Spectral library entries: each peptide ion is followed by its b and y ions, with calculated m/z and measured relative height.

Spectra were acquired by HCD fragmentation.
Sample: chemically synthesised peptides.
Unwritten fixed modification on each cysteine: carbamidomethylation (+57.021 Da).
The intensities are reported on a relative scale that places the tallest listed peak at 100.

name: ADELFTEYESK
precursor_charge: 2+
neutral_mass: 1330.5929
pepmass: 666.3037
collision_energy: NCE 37
m_z: [147.113,187.071,234.145,316.114,363.187,429.198,526.251,655.293,756.341,903.409,1016.494,1145.536]
ab: [9,100,52,65,19,5,39,17,38,36,8,2]
ann: ["y1","b2","y2","b3","y3","b4","y4","y5","y6","y7","y8","y9"]

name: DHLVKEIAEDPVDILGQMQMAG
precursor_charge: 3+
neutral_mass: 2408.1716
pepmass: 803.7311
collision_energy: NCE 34
m_z: [147.076,253.093,278.117,366.177,406.175,453.756,465.246,518.277,537.216,575.791,593.341,624.317,673.851,722.383,731.365,787.907,835.467,844.449,872.959,906.504,936.989,1002.509,1035.547,1066.538,1150.574,1461.722]
ab: [14,26,11,24,3,1,17,9,2,12,5,8,9,13,100,43,12,8,4,5,8,3,9,2,13,2]
ann: ["y2","b2","y3","b3","y4","b8^2","b4","b9^2","y5","b10^2","b5","b11^2","b12^2","b6","b13^2","b14^2","b7","b15^2","b16^2","b8","b17^2","b18^2","b9","b19^2","b10","b13"]

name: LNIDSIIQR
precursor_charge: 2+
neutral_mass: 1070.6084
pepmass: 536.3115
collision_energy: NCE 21
m_z: [175.119,228.134,303.178,341.218,416.262,422.748,456.245,479.769,529.346,543.277,616.378,656.361,731.405,769.445,844.489,897.504,958.532]
ab: [9,100,12,23,23,9,11,10,12,4,32,5,67,2,64,2,9]
ann: ["y1","b2","y2","b3","y3","y7^2","b4","y8^2","y4","b5","y5","b6","y6","b7","y7","b8","y8"]

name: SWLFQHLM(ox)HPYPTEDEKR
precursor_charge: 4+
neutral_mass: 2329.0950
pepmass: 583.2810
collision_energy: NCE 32
m_z: [175.119,216.632,274.119,303.214,378.852,387.203,432.257,437.717,519.249,534.271,547.283,556.931,567.775,598.787,599.618,636.304,647.313,648.640,676.326,686.335,709.822,728.845,748.362,766.364,777.374,834.894,874.427,898.923,972.457,1037.490,1059.508,1134.543,1271.601]
ab: [13,6,87,17,2,8,11,52,6,2,12,5,24,4,2,5,2,20,12,33,5,3,2,7,14,17,100,5,3,5,2,12,2]
ann: ["y1","y3^2","b2","y2","y9^3","b3","y3","y7^2","y8^2","b4","y4","y13^3","y9^2","b9^2","y14^3","y10^2","b10^2","y15^3","y5","y16^3","y11^2","b11^2","y17^3","y12^2","y6","y13^2","y7","y14^2","y15^2","y8","b8","y9","y10"]

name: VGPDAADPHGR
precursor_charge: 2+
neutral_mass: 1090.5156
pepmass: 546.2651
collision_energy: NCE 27
m_z: [157.097,232.140,362.180,369.177,419.694,440.214,459.209,466.252,468.220,496.731,511.251,581.279,626.278,652.316,723.353,838.380,860.390,935.433,992.454]
ab: [2,4,2,5,1,5,2,44,100,62,3,12,11,19,10,7,2,4,4]
ann: ["b2","y2","y7^2","b4","y8^2","b5","b10^2","y4","y9^2","y10^2","b6","y5","b7","y6","y7","y8","b9","y9","y10"]

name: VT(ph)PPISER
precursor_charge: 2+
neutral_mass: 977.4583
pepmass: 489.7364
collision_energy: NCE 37
m_z: [175.119,281.090,301.169,304.162,349.695,391.194,504.278,601.330,698.383]
ab: [9,3,14,1,22,8,11,100,32]
ann: ["y1","b2","y5^2","y2","y6^2","y3","y4","y5","y6"]

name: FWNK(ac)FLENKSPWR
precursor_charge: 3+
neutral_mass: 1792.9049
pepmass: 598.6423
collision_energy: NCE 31
m_z: [175.119,334.155,361.198,394.214,458.251,515.277,545.283,588.812,618.303,673.378,673.864,730.886,787.421,823.926,916.464,1007.499,1029.548,1176.616]
ab: [14,22,3,3,30,9,35,19,3,10,33,100,19,36,19,2,23,26]
ann: ["y1","b2","y2","y6^2","y3","y8^2","y4","y9^2","b4","y5","y10^2","y11^2","y6","y12^2","y7","b7","y8","y9"]

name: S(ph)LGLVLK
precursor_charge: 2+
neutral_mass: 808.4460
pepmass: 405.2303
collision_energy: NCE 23
m_z: [147.113,260.197,281.090,321.731,359.265,472.349,529.371,642.455]
ab: [13,10,3,2,10,17,100,22]
ann: ["y1","y2","b2","y6^2","y3","y4","y5","y6"]

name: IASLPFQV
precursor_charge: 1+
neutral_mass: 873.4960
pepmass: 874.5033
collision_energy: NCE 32
m_z: [185.128,246.145,272.160,385.245,393.213,490.266,603.350,629.366,757.424]
ab: [10,44,26,2,12,100,8,1,1]
ann: ["b2","y2","b3","b4","y3","y4","y5","b6","b7"]

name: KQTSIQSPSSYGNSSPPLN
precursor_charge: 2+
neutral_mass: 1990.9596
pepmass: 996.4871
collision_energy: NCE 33
m_z: [246.145,257.161,343.198,358.208,440.250,445.241,527.282,558.325,686.383,773.415,1044.532,1207.595]
ab: [2,1,16,2,100,1,3,3,4,6,1,1]
ann: ["y2","b2","y3","b3","y4","b4","y5","b5","b6","b7","b10","b11"]

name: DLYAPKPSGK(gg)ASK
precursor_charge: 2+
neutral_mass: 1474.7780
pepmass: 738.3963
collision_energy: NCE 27
m_z: [147.113,229.118,234.145,305.182,392.182,458.764,463.219,507.291,542.809,604.341,624.341,680.883,788.426,916.521,1013.574,1084.611,1171.611,1242.648,1247.674,1329.680]
ab: [4,14,8,6,46,4,18,31,28,2,32,21,45,6,100,21,2,6,6,3]
ann: ["y1","b2","y2","y3","b3","y8^2","b4","y9^2","y10^2","y5","y11^2","y12^2","y7","y8","y9","y10","b10","b11","y11","b12"]

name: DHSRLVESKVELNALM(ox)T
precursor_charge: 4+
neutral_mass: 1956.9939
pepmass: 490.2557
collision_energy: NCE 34
m_z: [120.066,248.617,253.093,267.101,305.159,340.125,354.693,384.544,419.214,427.558,462.730,465.253,496.226,503.267,526.778,526.946,540.299,561.297,564.641,569.310,576.312,609.310,640.833,697.375,708.379,731.895,754.397,789.915,837.421,924.453,1052.548,1151.617]
ab: [100,8,62,29,10,2,15,8,19,9,16,36,6,21,22,55,3,3,4,1,13,9,18,13,16,4,11,32,17,7,3,2]
ann: ["y1","b4^2","b2","y2","b5^2","b3","b6^2","b10^3","b7^2","b11^3","b8^2","b12^3","b4","b13^3","b9^2","b14^3","y14^3","y10^2","b15^3","y15^3","b10^2","b5","b11^2","b12^2","b6","y13^2","b13^2","b14^2","b7","b8","b9","b10"]

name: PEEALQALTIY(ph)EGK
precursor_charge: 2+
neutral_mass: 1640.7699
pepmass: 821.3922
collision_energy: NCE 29
m_z: [147.113,204.134,227.103,333.177,356.145,427.182,540.266,576.207,668.325,689.291,739.362,790.338,852.446,903.422,953.494,974.459,1102.518,1215.602,1286.639,1309.608,1415.682,1438.650,1544.724]
ab: [6,25,59,14,67,79,45,72,34,35,35,82,20,63,11,100,25,50,33,2,23,2,7]
ann: ["y1","y2","b2","y3","b3","b4","b5","y4","b6","y5","b7","y6","b8","y7","b9","y8","y9","y10","y11","b11","y12","b12","y13"]